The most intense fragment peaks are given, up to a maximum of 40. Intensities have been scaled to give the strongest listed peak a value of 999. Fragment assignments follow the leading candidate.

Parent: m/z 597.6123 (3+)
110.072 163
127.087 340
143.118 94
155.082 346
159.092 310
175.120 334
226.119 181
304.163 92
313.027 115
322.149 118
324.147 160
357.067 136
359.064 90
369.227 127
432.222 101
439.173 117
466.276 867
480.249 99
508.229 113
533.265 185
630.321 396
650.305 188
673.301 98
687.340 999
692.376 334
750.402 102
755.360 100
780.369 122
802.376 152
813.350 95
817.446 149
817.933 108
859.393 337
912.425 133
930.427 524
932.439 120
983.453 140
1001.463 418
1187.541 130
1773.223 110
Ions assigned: 175.120: y1, 304.163: y2, 432.222: y3, 533.265: y4, 630.321: y5, 687.340: y6, 802.376: y7, 859.393: y8, 930.427: y9, 1001.463: y10, 1187.541: y11, 155.082: b2, 932.439: b9, 912.425: y9-H2O, 983.453: y10-H2O, 127.087: a2, 226.119: internal PQ, 322.149: internal PSH, 324.147: internal HW, 508.229: internal PSHW, 650.305: internal PSHWAA, 110.072: imm. H, 159.092: imm. W
Putative peptide: GPQPSHWAAGDGPTQER
Match confidence: 99%
Other contenders: -
PTMs: none
Calculated monoisotopic mass: 1789.8132 Da
Error: +1.0 ppm
Share of listed intensity explained: 68%
Cleavages seen: 12 of 16
Species: Homo sapiens
Observed mass: 1789.815 Da
Stretches of unproven order: G1-P2, Q3-H6

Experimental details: Sample species: Homo sapiens. Digestion of the proteins employed trypsin. Fragmentation by HCD.